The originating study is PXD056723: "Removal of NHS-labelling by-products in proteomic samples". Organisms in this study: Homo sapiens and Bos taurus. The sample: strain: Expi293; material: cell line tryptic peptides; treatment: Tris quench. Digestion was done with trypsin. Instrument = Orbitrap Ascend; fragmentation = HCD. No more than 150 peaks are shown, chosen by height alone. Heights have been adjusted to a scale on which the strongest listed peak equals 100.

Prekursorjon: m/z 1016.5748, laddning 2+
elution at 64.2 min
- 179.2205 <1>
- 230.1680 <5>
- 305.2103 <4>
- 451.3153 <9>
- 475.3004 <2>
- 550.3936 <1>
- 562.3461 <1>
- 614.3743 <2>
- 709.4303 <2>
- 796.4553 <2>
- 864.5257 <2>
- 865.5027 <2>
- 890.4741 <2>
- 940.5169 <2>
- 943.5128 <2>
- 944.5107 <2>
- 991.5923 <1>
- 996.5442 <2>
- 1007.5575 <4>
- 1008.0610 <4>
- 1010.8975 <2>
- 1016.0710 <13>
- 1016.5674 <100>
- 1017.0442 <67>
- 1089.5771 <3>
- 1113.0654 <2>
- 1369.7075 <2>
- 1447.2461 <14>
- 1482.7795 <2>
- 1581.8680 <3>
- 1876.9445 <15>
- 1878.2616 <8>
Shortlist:
  (tmtpro)-GLSFSEATASNLVK(tmtpro), probability 99%
Elemental formula: C78[13C]14H152N18[15N]4O28 | Precursor mass error: -7.2 ppm | Bonds covered: 7 of 13 | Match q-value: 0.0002
Annotation: 451.32 y1 | 1008.06 p-H2O^2 isotope | 1007.56 p-H2O^2 | 1581.87 b13 | 996.54 b7 | 1482.78 b12 | 709.43 b4 | 796.46 b5 | 1369.71 b11 | 550.39 y2 | 562.35 b3